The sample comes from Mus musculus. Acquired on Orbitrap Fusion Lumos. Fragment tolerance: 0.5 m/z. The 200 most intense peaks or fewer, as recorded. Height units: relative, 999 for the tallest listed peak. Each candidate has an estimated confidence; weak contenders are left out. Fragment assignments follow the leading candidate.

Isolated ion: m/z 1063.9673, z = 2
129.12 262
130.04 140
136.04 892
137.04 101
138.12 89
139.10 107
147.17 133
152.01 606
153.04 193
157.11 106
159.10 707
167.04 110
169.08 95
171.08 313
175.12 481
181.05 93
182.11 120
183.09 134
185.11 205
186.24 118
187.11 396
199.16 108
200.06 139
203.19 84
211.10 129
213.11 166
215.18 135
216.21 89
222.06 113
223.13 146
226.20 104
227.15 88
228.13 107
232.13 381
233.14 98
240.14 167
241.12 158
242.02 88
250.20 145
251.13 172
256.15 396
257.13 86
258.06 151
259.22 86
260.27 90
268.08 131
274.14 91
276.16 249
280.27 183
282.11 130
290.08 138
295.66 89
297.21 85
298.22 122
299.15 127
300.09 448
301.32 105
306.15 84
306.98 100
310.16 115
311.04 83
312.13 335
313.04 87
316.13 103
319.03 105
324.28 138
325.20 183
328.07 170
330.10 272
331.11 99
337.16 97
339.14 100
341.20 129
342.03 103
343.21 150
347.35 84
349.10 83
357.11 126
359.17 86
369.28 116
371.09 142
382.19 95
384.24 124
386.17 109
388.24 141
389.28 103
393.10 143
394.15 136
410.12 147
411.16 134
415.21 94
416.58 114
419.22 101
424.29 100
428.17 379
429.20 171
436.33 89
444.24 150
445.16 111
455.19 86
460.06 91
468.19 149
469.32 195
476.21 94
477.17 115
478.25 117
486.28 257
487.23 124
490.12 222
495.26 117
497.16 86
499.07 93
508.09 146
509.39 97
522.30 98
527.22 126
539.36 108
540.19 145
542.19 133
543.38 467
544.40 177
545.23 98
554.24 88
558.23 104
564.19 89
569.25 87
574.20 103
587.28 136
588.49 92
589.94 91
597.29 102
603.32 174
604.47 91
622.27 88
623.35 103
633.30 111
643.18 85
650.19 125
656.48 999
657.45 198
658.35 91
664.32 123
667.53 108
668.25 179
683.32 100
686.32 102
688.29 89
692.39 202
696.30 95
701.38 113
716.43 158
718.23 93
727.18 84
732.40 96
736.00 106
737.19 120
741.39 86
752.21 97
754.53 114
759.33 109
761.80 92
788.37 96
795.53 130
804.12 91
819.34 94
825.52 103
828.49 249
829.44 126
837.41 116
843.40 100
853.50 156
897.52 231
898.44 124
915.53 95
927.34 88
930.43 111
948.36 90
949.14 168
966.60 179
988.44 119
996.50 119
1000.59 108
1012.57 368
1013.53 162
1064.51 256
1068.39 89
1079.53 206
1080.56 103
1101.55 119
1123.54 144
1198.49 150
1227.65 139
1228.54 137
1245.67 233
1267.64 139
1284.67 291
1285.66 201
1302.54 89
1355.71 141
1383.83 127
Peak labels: 175.12: y1, 276.16: y2, 389.28: y3, 486.28: y4, 543.38: y5, 656.48: y6, 828.49: y8, 187.11: b2, 274.14: b3, 157.11: y1-H2O, 469.32: y4-NH3, 897.52: y9-H3PO4, 1012.57: y10-H3PO4, 1227.65: y12-H3PO4, 169.08: b2-H2O, 256.15: b3-H2O, 159.10: a2, 444.24: a5, 544.40: y5+i, 657.45: y6+i, 829.44: y8+i, 898.44: y9-H3PO4+i, 1013.53: y10-H3PO4+i
Peptide call: SVSTPSDAGSQDS(ph)GDLGPLTR
Estimated confidence: favoured, 65%
Alternative assignments: SVST(ph)PSDAGSQDSGDLGPLTR - outside chance, 10%; SVS(ph)TPSDAGSQDSGDLGPLTR - outside chance, 10%; SVSTPS(ph)DAGSQDSGDLGPLTR - outside chance, 5%
Localization is not certain.
From protein: Cytoplasmic dynein 1 intermediate chain 1 (Dync1i1, O88485)
Location: 85-105
Precursor neutral mass: 2125.920 Da